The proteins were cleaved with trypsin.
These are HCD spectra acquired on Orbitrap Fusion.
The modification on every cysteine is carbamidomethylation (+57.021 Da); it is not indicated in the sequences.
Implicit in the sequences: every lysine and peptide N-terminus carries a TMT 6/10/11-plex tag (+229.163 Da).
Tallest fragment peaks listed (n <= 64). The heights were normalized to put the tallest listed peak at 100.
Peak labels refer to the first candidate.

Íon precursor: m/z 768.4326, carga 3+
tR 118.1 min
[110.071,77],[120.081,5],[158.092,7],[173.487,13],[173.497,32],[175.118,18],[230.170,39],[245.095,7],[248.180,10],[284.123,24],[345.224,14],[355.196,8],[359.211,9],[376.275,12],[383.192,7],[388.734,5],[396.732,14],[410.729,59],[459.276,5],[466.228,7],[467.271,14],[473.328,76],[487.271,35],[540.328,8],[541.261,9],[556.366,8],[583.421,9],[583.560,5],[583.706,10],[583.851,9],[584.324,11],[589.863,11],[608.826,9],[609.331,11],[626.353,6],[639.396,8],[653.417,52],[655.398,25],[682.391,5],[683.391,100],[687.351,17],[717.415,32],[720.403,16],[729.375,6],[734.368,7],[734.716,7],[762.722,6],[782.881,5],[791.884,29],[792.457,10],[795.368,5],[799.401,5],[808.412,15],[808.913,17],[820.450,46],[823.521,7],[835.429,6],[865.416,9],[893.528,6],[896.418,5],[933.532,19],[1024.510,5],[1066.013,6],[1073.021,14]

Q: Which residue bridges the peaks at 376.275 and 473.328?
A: The gap equals 97.053 and corresponds to proline (P), which has a residue mass of 97.053.

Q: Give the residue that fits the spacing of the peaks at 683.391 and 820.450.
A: The gap comes to 137.059. The residue that fits is histidine (H), residue mass 137.059.

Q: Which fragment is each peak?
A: 376.275 [y1 +K]; 473.328 [y2 +P]; 717.415 [y4 +PM(ox)]; 359.211 [y4²⁺]; 487.271 [b3 +AGE]; 584.324 [b4 +P]; 683.391 [b5 +V]; 820.450 [b6 +H]; 410.729 [b6²⁺]; 933.532 [b7 +I]; 467.271 [b7²⁺]; 608.826 [b10²⁺ +PAD]; 556.366 [y3-CH4SO]; 653.417 [y4-CH4SO]; 823.521 [y6-CH4SO]; 459.276 [a3]; 655.398 [a5]; 792.457 [a6]; 245.095 [internal PM(ox)]; 284.123 [internal GEP]; 383.192 [internal GEPV]; 541.261 [internal PADVTG]; 110.071 [Imm-H]; 230.170 [cleaved tag]; 609.331 [b10²⁺ 13C]

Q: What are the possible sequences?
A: AGEPVHIPADVTGLPM(ox)PK
Match confidence: 99%
Other contenders: none found